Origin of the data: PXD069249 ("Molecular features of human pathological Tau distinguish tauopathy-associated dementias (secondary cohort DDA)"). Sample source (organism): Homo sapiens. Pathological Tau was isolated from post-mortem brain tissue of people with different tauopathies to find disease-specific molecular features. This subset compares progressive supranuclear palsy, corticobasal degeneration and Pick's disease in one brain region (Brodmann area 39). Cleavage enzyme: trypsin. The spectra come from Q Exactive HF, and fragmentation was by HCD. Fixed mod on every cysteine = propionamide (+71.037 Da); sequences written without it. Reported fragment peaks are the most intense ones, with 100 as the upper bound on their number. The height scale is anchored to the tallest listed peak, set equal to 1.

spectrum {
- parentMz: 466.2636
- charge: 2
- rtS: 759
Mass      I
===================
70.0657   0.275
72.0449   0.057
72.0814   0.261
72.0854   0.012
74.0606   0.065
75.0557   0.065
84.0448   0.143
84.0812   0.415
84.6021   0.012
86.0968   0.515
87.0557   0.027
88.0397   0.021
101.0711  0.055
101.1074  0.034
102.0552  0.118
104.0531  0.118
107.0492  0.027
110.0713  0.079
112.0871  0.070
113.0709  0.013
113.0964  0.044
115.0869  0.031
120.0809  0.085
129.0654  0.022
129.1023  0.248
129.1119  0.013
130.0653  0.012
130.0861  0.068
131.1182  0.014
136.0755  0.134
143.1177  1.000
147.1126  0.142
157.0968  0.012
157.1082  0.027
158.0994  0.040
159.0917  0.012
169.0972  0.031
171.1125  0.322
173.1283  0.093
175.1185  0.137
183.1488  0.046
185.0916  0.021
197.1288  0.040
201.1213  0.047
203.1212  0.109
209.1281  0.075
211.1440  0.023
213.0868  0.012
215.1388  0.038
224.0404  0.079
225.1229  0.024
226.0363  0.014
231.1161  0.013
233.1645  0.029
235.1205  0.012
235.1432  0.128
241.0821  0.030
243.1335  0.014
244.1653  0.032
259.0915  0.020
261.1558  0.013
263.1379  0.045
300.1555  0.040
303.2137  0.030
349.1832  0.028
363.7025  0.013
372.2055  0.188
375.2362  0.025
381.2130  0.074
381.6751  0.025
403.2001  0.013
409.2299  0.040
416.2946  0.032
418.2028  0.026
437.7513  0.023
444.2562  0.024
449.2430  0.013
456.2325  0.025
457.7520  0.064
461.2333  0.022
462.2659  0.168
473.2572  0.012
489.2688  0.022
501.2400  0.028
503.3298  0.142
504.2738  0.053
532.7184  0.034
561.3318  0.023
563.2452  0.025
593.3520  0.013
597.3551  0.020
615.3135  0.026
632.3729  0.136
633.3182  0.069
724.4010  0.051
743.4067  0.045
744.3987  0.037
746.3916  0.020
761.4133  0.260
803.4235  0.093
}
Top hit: GIEESLRK
Estimated confidence: good
Share of listed intensity explained: 57%
Cleavages seen: 7 of 7
Observed mass: 930.513 Da
Residues the ladder does not order: none
Labelled peaks: E-H2O immonium (84.0448), K-NH3 immonium (84.0812), L/I immonium (86.0968), K immonium (101.1074), E immonium (102.0552), R-NH3 immonium (112.0871), y1-H2O (129.1023), R immonium (129.1119), y1-NH3 (130.0861), a2 (143.1177), y1 (147.1126), b2 (171.1125), int(SL-CO) (173.1283), int(SL) (201.1213), int(IE-CO) (215.1388), int(IE-H2O) (225.1229), int(EE-H2O) (241.0821), int(IE) (243.1335), int(EE) (259.0915), b3 (300.1555), y2 (303.2137), y6-H2O^2+ (372.2055), y6^2+ (381.2130), y3 (416.2946), y7^2+ (437.7513), precursor-NH3^2+ (457.7520), y4 (503.3298), y5 (632.3729), y6-H2O (743.4067), y6 (761.4133)